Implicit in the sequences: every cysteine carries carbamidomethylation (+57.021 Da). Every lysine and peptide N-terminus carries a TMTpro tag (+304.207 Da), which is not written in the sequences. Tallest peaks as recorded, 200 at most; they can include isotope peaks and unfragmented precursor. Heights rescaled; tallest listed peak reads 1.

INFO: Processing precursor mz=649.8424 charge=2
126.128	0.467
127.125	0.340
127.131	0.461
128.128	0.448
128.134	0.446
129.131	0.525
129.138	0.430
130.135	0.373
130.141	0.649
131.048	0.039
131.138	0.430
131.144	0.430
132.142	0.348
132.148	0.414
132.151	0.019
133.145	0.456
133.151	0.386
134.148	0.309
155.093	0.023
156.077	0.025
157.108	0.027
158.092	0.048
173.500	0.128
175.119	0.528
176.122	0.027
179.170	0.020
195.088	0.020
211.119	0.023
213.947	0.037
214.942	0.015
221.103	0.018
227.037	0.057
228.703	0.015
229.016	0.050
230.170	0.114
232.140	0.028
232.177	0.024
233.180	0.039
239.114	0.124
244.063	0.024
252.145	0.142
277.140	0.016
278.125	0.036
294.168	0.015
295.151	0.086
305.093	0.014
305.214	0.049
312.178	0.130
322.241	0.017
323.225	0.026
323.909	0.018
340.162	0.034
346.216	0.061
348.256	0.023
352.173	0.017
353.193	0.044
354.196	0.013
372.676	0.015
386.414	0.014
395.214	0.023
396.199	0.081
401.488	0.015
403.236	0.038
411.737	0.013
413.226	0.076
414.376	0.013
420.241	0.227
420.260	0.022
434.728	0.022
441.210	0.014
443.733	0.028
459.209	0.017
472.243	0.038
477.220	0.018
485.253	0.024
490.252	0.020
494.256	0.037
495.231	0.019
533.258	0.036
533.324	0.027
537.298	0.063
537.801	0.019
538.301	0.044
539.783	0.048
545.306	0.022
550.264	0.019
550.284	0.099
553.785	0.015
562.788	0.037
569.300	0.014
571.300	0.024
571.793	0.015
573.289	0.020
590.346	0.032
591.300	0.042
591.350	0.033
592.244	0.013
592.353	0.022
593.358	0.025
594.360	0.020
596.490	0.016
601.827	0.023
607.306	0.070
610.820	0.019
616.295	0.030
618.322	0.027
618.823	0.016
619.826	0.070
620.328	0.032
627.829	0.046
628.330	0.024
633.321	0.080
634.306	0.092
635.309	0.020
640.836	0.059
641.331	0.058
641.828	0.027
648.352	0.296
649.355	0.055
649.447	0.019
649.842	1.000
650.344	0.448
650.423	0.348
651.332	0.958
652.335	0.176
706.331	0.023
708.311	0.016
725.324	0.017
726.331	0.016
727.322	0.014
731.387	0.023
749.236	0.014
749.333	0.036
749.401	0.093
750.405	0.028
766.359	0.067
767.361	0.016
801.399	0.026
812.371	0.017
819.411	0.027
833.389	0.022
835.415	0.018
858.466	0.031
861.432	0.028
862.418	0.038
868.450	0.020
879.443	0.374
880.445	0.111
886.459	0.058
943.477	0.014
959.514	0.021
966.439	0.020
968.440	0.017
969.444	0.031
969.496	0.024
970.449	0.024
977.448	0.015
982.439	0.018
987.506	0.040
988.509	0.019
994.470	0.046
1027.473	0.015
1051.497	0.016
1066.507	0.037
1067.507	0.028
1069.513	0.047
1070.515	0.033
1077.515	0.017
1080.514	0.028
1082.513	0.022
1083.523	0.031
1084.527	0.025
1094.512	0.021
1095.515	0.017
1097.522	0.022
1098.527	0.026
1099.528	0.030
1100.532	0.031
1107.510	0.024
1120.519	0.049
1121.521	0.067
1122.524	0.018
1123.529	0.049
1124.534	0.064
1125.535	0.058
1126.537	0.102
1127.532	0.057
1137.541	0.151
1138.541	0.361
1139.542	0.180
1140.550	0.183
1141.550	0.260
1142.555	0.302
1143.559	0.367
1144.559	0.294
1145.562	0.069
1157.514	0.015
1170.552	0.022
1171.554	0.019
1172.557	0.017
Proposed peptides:
1. DIDTHTHR	confident, 98%
Theoretical neutral mass: 1297.6700 Da
Precursor mass error: +0.2 ppm
Share of listed intensity explained: 59%
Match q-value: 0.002
Order not fixed by the main ion series: D3-T4
Interpreted peaks: 175.119 [y1], 312.178 [y2], 413.226 [y3], 550.284 [y4], 766.359 [y6], 879.443 [y7], 420.241 [b1], 533.324 [b2], 749.401 [b4], 886.459 [b5], 443.733 [b5^2], 987.506 [b6], 494.256 [b6^2], 562.788 [b7^2], 157.108 [y1-H2O], 158.092 [y1-NH3], 294.168 [y2-H2O], 295.151 [y2-NH3], 395.214 [y3-H2O], 396.199 [y3-NH3], 533.258 [y4-NH3], 633.321 [y5-H2O], 634.306 [y5-NH3], 749.333 [y6-NH3], 861.432 [y7-H2O], 862.418 [y7-NH3], 731.387 [b4-H2O], 868.450 [b5-H2O], 434.728 [b5-H2O^2], 969.496 [b6-H2O], 485.253 [b6-H2O^2], 553.785 [b7-H2O^2], 858.466 [a5], 959.514 [a6], 640.836 [prec-H2O^2], 649.842 [prec^2], 340.162 [int(THT)], 477.220 [int(THTH)], 305.214 [intact tag], 126.128 [reporter ion], 127.125 [reporter ion], 127.131 [reporter ion], 128.128 [reporter ion], 128.134 [reporter ion], 129.131 [reporter ion], 129.138 [reporter ion], 130.135 [reporter ion], 130.141 [reporter ion], 131.138 [reporter ion], 131.144 [reporter ion], 132.142 [reporter ion], 132.148 [reporter ion], 132.151 [reporter ion], 133.145 [reporter ion], 133.151 [reporter ion], 134.148 [reporter ion], 176.122 [y1 isotope], 635.309 [y5-NH3 isotope], 650.344 [prec^2 isotope], 750.405 [b4 isotope], 767.361 [y6 isotope], 880.445 [y7 isotope], 988.509 [b6 isotope]

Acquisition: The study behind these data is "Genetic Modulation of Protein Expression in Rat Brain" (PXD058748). Sample from Rattus norvegicus. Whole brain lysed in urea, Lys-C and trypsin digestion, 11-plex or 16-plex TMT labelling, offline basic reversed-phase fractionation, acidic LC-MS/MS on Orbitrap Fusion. Proteins were proteolysed with trypsin. The instrument in this experiment was Orbitrap Fusion; ions were fragmented by HCD.